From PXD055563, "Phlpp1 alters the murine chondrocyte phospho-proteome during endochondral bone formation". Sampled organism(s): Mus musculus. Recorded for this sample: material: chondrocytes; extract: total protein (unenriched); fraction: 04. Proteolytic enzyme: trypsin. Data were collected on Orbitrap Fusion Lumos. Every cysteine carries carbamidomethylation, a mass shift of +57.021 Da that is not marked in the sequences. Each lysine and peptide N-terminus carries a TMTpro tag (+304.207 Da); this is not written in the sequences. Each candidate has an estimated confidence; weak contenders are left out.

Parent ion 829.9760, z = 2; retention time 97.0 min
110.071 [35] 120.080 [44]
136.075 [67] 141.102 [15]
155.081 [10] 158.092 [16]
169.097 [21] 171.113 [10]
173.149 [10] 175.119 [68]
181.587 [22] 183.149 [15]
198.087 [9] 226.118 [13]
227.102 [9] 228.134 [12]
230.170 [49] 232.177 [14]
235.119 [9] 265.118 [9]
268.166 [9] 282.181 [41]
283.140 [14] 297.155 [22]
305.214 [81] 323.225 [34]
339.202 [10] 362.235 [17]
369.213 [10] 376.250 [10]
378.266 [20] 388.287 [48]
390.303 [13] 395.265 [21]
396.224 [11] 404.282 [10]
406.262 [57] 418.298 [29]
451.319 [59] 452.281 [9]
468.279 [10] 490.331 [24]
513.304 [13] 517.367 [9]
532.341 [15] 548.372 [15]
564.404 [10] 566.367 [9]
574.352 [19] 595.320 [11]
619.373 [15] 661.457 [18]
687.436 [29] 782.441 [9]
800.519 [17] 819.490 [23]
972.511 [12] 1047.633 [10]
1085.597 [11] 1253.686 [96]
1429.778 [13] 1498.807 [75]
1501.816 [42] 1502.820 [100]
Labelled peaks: 175.119 y1 +R, 595.320 y5, 972.511 y8 +LYT, 1085.597 y9 +I, 1253.686 y11 +PA, 406.262 b1 +T, 574.352 b3 +PA, 687.436 b4 +I, 800.519 b5 +L, 158.092 y1-NH3, 378.266 a1, 282.181 PAI internal, 395.265 PAIL internal, 136.075 immonium Y, 305.214 whole tag
Ranked matches:
1. TPAILYTYSGLR 0.99
Mods: only the fixed ones
Calculated mass: 1657.9364 Da
Mass error: +0.6 ppm
Intensity explained: 36%
Bonds covered: 6 of 11
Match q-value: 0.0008
Species: Mus musculus
Order not shown by the fragments: P2-A3, Y6-T7, Y8-L11